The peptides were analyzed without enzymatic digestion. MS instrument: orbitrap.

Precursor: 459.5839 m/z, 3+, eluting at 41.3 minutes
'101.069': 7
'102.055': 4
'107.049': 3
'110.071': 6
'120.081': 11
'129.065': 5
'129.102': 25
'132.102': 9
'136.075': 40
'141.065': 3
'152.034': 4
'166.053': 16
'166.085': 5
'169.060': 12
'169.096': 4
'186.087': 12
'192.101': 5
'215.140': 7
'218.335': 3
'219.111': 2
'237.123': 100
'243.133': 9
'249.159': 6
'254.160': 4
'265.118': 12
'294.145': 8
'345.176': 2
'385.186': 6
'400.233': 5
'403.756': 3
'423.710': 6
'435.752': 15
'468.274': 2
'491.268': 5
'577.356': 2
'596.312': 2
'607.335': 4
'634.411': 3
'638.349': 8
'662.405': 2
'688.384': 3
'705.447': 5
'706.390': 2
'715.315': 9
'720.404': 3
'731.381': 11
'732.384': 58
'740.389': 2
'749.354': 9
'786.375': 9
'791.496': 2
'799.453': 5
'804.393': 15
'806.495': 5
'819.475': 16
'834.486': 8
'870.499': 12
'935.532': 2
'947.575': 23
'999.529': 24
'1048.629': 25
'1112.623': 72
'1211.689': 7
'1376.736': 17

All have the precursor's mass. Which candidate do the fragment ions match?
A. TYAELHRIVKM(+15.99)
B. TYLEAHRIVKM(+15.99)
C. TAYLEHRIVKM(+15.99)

The answer is B, TYLEAHRIVKM(+15.99). Ion matches (b and y): 9 for A, 12 for B and 7 for C.

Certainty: 99%
Matched peaks: immonium E 102.055; immonium H 110.071; immonium Y 136.075; y1 166.053; internal LE-CO 215.140; a2 237.123; internal LE 243.133; b2 265.118; y2 294.145; y6++ 400.233; y7-CH4SO++ 403.756; y7++ 435.752; y8-H2O++ 491.268; y10++ 638.349; y5 662.405; y6 799.453; y7-CH4SO 806.495; y7 870.499; y8 999.529; y9-CH4SO 1048.629; y9 1112.623; b10 1211.689; precursor 1376.736